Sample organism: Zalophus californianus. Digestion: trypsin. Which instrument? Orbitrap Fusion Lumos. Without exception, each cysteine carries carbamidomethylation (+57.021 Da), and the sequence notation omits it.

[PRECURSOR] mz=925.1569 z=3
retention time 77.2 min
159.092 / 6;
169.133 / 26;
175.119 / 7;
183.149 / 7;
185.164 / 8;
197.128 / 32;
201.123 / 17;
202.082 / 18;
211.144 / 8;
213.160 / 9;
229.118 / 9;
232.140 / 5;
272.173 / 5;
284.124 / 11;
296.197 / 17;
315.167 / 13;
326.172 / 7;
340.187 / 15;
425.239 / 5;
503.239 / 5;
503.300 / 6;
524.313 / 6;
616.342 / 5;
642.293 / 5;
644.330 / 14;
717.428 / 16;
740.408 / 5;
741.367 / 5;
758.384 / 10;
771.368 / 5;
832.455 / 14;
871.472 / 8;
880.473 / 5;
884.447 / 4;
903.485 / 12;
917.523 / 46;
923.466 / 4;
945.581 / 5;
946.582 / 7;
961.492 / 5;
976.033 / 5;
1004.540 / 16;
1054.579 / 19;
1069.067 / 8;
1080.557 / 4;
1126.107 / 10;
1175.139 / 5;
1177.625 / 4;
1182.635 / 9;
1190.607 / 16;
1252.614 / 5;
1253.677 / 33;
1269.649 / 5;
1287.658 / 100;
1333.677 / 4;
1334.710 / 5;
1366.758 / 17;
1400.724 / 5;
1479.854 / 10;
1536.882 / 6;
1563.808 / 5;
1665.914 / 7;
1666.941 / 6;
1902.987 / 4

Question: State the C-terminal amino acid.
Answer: Arginine (R).

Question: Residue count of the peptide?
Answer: 27 amino acid residues.

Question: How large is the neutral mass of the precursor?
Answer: That works out to 2772.449 Da: (m/z − 1.00728) × 3.

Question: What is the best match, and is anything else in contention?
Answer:
- SNLVGMGVIPLEYLPGETADTLGLTGR (firm, 99%)

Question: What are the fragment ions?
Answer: 175.119 -> y1; 202.082 -> b2; 232.140 -> y2; 284.124 -> PGE internal; 315.167 -> b3; 340.187 -> PLE internal; 503.300 -> y5; 642.293 -> b7-NH3; 644.330 -> y13(2+); 717.428 -> y7; 741.367 -> b8-NH3; 758.384 -> b8; 832.455 -> y8; 871.472 -> b9; 903.485 -> y9; 1004.540 -> y10; 1190.607 -> y12; 1269.649 -> y13-H2O; 1287.658 -> y13; 1334.710 -> y26-H2O(2+); 1400.724 -> y14; 1563.808 -> y15; 1902.987 -> y18

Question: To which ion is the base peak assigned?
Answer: m/z 1287.658 is labelled y13, which refers to the last 13 residues (PGETADTLGLTGR), charge 1+.

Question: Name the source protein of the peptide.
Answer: Cytoplasmic aconitate hydratase (ACO1, A0A6J2EX75), residues 806 to 832.

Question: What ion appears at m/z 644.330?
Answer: The ion y13(2+) accounts for m/z 644.330: the last 13 residues (PGETADTLGLTGR), charge 2+.